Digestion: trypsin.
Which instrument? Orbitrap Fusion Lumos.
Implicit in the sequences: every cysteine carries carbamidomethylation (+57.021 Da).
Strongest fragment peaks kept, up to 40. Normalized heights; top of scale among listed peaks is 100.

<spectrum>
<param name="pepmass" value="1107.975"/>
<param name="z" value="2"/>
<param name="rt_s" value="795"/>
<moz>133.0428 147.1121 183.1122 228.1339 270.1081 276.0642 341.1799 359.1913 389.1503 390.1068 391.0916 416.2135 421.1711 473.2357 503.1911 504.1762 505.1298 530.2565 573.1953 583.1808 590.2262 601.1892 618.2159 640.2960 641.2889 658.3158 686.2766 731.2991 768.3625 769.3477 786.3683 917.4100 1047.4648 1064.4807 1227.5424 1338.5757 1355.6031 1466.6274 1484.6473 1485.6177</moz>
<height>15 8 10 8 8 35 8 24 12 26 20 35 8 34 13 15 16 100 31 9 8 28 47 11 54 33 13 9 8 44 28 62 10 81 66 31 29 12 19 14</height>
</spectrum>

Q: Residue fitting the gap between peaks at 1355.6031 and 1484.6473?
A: The gap equals 129.0442 and corresponds to glutamate (E), which has a residue mass of 129.0426.

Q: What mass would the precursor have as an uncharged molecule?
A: Mass (neutral) 2213.935 Da, computed as (m/z − 1.00728) × 2.

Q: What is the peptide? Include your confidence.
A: IDCDNLEQYFMQQGGGPDK
Match confidence: 99%
Alternative assignments: none found

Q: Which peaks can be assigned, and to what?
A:
  530.2565 y6+
  1064.4807 y10+
  1227.5424 y11+
  917.4100 y9+
  641.2889 y7-NH3+
  618.2159 b5+
  769.3477 y8-NH3+
  416.2135 y4+
  276.0642 int. DC
  473.2357 y5+
  658.3158 y7+
  1338.5757 y12-NH3+
  1355.6031 y12+
  786.3683 y8+
  601.1892 b5-NH3+
  390.1068 int. CDN
  359.1913 y3+
  391.0916 int. DCD
  1484.6473 y13+
  133.0428 Imm-C(cam)
  504.1762 b4+
  503.1911 int. CDNL
  1466.6274 y13-H2O+
  389.1503 b3+
  640.2960 y7-H2O+
  1047.4648 y10-NH3+
  731.2991 b6+
  590.2262 a5+
  421.1711 int. EQY
  341.1799 y3-H2O+
  270.1081 int. GPD
  768.3625 y8-H2O+
  147.1121 y1+
  228.1339 int. NL